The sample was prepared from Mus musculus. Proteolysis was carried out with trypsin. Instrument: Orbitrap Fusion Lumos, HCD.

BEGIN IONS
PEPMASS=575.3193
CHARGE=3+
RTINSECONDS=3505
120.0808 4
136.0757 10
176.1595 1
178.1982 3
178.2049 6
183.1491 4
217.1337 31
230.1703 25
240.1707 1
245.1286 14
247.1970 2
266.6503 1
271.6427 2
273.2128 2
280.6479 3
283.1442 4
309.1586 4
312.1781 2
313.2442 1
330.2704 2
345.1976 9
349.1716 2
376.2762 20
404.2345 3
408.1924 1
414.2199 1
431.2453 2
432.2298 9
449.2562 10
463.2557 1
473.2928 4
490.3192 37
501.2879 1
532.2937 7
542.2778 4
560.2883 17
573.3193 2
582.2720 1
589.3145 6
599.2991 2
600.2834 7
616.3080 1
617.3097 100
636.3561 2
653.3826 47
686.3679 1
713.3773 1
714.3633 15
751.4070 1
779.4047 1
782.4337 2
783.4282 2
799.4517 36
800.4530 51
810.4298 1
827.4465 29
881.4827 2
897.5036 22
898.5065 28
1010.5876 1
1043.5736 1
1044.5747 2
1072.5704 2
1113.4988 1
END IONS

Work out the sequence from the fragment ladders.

At charge 3+, a precursor m/z of 575.3193 gives a neutral mass of 1722.936 Da.

Reading the y ions from the C-terminus, with water plus a proton (19.018) as the start:
y1 376.2762: +357.2584 = K(+229.16)
y2 490.3192: +114.0430 = N
y3 653.3826: +163.0634 = Y
y4 800.4530: +147.0704 = F
y5 897.5036: +97.0506 = P
y6 1010.5876: +113.0840 = L/I
Last y ion to MH+: 713.36 = a gap (residues unknown)

b ions: N-terminus first, starting mass one proton (1.007):
b1 345.1976: +344.1903 = D with the terminal +229.16
b2 432.2298: +87.0322 = S
b3 560.2883: +128.0585 = Q
b4 617.3097: +57.0214 = G
b5 714.3633: +97.0536 = P
b6 827.4465: +113.0832 = L/I

Matched to (+229.16)-DSQGPLPFYNK(+229.16), 1722.935 Da calc. These steps cannot tell L from I.

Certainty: 99%
Marked peaks: 120.0808 immonium F, 136.0757 immonium Y, 217.1337 int. PF-CO, 230.1703 intact tag, 245.1286 int. PF, 345.1976 b1, 376.2762 y1, 404.2345 a2, 408.1924 int. PFY, 414.2199 b2-H2O, 432.2298 b2, 449.2562 y5++, 473.2928 y2-NH3, 490.3192 y2, 532.2937 a3, 542.2778 b3-H2O, 560.2883 b3, 589.3145 a4, 599.2991 b4-H2O, 600.2834 b4-NH3, 617.3097 b4, 636.3561 y3-NH3, 653.3826 y3, 686.3679 a5, 714.3633 b5, 783.4282 y4-NH3, 799.4517 a6, 800.4530 y4, 827.4465 b6, 897.5036 y5, 1010.5876 y6